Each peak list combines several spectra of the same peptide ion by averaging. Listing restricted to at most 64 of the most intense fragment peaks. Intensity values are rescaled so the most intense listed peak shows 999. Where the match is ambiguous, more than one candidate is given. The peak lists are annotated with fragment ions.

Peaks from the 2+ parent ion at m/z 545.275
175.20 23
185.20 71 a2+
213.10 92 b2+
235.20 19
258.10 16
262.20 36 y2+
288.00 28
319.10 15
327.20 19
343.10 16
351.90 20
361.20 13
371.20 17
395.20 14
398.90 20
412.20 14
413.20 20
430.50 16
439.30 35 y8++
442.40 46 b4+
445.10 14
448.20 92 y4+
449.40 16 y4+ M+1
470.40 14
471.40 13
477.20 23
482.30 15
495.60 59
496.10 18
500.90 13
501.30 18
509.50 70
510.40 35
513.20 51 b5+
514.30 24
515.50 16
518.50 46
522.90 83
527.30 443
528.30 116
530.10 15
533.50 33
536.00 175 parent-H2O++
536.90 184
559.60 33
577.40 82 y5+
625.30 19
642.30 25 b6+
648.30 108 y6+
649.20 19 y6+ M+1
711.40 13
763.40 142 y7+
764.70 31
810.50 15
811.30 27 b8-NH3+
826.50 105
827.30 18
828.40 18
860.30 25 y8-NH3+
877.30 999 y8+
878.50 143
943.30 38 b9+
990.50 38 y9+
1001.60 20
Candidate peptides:
#1 VLNDAESVDK [very strong, 99%]
Mods: none | Monoisotopic mass: 1088.5350 Da | Intensity explained: 52% | Protein: Probable mitochondrial import receptor subunit tom70 (tom70, O14217) | Species: Schizosaccharomyces pombe | Order taken from the database: S7-V8

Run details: Sample organism: Schizosaccharomyces pombe. The fragments were produced by CID. The fragment scans are low resolution (about ±0.5 m/z).